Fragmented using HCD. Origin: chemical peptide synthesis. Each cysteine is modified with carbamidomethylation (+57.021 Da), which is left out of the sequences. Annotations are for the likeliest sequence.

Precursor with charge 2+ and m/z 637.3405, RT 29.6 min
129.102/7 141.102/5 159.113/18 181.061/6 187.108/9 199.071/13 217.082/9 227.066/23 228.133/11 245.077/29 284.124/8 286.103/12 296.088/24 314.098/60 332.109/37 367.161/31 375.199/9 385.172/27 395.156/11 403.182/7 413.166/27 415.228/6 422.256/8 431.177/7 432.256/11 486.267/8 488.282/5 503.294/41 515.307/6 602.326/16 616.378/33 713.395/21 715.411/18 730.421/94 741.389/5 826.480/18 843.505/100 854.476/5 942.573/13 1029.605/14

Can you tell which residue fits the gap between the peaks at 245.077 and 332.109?
Delta = 87.032; match: serine (S) (residue mass 87.032).

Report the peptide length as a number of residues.
Length: 11 residues.

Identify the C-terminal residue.
Lysine, K.

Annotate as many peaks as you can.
{"432.256": "y3 +REK", "503.294": "y4 +A", "616.378": "y5 +I", "730.421": "y6 +N", "843.505": "y7 +L", "422.256": "y7++", "942.573": "y8 +V", "1029.605": "y9 +S", "515.307": "y9++", "245.077": "b2 +ED", "332.109": "b3 +S", "431.177": "b4 +V", "129.102": "y1-H2O", "415.228": "y3-NH3", "486.267": "y4-NH3", "713.395": "y6-NH3", "826.480": "y7-NH3", "227.066": "b2-H2O", "314.098": "b3-H2O", "413.166": "b4-H2O", "217.082": "a2", "403.182": "a4", "159.113": "internal SV-CO", "187.108": "internal SV", "228.133": "internal LN"}

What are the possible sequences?
EDSVLNIAREK
How sure: high, 99%